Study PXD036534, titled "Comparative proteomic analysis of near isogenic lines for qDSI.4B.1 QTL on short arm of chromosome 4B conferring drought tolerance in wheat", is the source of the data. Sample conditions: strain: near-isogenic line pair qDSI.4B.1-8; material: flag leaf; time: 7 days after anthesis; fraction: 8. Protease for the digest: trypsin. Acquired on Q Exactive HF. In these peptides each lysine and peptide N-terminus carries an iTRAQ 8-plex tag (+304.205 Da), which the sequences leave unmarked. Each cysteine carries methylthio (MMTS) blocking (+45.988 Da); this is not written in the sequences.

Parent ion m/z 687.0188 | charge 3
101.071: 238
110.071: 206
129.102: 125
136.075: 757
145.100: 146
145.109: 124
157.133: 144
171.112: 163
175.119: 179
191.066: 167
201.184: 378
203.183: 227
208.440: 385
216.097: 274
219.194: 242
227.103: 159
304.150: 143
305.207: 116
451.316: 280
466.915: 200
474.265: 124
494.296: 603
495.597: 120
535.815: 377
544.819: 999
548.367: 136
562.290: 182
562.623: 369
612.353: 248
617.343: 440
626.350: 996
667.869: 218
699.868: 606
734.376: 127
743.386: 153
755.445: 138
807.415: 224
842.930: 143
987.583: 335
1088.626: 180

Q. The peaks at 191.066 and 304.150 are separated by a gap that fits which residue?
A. Between the peaks lies a gap of 113.084, matching leucine or isoleucine (L/I), for which the residue mass is 113.084.

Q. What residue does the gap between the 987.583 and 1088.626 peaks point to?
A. Gap: 101.043 | Match: threonine (T) | Residue mass: 101.048

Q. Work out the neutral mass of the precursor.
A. The m/z less the proton mass (1.00728), all multiplied by 3, is 2058.035 Da.

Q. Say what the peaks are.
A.
Imm-Q	101.071
Imm-Y	136.075
int(LG)	171.112
y2	191.066
int(SQ)	216.097
y3	304.150
b6++	494.296
b7-H2O++	535.815
b7++	544.819
b8-H2O++	617.343
b8++	626.350
b9++	699.868
b10-H2O++	734.376
b10++	743.386
b11++	807.415
b12++	842.930
b6	987.583
b7	1088.626

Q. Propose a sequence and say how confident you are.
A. RVQLADTYM[+15.9949]SQAALGD
Confidence in the match: 99%
Runners-up: none

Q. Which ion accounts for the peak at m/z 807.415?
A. Ion b11++ is the peak at m/z 807.415: the first 11 residues (RVQLADTYMSQ), charge 2+.